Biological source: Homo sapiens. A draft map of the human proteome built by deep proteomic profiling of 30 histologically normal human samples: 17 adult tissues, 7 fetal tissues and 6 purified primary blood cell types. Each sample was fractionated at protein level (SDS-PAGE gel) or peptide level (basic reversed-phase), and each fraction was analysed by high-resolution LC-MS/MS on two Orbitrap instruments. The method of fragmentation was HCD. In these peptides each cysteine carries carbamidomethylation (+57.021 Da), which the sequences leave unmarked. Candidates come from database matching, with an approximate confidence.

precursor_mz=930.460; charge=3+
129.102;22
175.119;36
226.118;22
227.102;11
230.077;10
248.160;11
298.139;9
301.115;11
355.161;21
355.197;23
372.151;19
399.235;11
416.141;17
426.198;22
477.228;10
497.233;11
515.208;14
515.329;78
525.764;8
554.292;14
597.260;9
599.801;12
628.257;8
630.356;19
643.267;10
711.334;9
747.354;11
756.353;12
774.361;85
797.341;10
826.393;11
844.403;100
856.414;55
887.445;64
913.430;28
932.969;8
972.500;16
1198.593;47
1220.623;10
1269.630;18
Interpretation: AAGGDPQEAKPQEAAVAPEKPPASDETK
Probability: 0.90
Molecular formula: C118H189N33O45 | Calculated mass: 2788.3515 Da | Intensity explained: 46% | Bonds covered: 11 of 27 | From protein: Myristoylated alanine-rich C-kinase substrate (MARCKS, P29966) | Protein positions: 229-256 | Precursor neutral mass: 2788.358 Da
Explained peaks:
- y1-H2O, 129.102
- internal GGD, 230.077
- y2, 248.160
- internal APE, 298.139
- internal AGGD, 301.115
- internal PQE, 355.161
- internal PEK, 355.197
- b5, 372.151
- internal PQEA, 426.198
- internal PQEAA, 497.233
- internal PQEAK, 554.292
- b7, 597.260
- y11 2+, 599.801
- b15 2+, 711.334
- y7, 747.354
- b9, 797.341
- y8-H2O, 826.393
- y8, 844.403
- y18 2+, 932.969
- y9, 972.500
- y11, 1198.593
- y12, 1269.630